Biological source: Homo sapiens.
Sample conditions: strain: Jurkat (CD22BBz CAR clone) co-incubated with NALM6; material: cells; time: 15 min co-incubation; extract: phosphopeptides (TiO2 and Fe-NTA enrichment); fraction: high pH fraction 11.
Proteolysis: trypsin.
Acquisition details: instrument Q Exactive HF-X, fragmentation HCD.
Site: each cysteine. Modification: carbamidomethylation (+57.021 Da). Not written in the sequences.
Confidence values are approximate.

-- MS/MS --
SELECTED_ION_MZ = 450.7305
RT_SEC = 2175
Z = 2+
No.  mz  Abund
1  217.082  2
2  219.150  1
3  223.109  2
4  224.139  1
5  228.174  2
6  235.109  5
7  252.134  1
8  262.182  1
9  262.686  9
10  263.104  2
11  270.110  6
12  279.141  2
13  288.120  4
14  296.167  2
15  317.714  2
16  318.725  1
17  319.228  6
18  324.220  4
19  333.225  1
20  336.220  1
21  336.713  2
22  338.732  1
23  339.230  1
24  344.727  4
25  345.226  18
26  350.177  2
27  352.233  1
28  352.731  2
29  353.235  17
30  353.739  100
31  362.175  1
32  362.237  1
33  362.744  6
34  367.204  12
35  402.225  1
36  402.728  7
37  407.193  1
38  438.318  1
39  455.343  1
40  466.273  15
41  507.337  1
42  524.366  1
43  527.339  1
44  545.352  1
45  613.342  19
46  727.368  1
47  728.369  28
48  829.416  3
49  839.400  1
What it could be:
* ATDFVADR[Label:13C(6)]: confident, 99%
Precursor mass error: +2.2 ppm; Matched intensity: 30%; Source protein: Isocitrate dehydrogenase [NADP], mitochondrial (IDH2, P48735); Taxon: Homo sapiens; Measured neutral mass: 899.446 Da
Identified fragments: [(270.110, "b3-H2O"), (279.141, "y2-NH3"), (288.120, "b3"), (296.167, "y2"), (350.177, "y3-NH3"), (367.204, "y3"), (466.273, "y4"), (613.342, "y5"), (728.369, "y6"), (829.416, "y7")]